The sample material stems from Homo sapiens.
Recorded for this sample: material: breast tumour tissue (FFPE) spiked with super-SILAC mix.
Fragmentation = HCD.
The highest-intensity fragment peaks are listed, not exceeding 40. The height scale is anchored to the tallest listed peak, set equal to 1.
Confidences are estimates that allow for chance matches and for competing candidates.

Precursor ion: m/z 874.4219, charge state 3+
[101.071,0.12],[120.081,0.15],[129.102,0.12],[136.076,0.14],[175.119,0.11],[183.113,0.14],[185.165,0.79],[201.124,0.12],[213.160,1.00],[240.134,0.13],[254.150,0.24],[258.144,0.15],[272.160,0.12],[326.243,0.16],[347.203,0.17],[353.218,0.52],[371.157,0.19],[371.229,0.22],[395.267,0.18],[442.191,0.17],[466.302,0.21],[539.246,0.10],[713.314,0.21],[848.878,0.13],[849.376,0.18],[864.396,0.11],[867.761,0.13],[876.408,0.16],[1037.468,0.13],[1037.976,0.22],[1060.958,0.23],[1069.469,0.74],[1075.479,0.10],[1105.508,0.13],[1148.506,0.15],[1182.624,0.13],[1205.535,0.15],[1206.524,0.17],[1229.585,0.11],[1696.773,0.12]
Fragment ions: b(2) 213.160 | a(2) 185.165 | y(19)(2+) 1069.469 | int(ISA-18) 254.150 | y(19)-17(2+) 1060.958 | y(19)-64(2+)+i 1037.976 | b(5)-18 466.302 | int(PSAD) 371.157 | y(14)(2+)+i 849.376 | b(4)-18 395.267 | int(PSADA) 442.191 | y(10) 1206.524 | b(3) 326.243 | y(21)(2+) 1148.506 | int(EK) 258.144 | F immonium 120.081 | Y immonium 136.076 | int(IS-18) 183.113 | int(EK-18) 240.134 | y(14)(2+) 848.878 | y(19)-64(2+) 1037.468 | int(IS) 201.124 | int(ISA) 272.160 | y(9) 1075.479 | y(4) 539.246
Putative peptide: VIISAPSADAPM[Oxidation]FVMGVNHEKYDN (0.80) / VIISAPSADAPMFVM[Oxidation]GVNHEKYDN (0.05)
The site of the modification is ambiguous.
Measured neutral mass: 2620.244 Da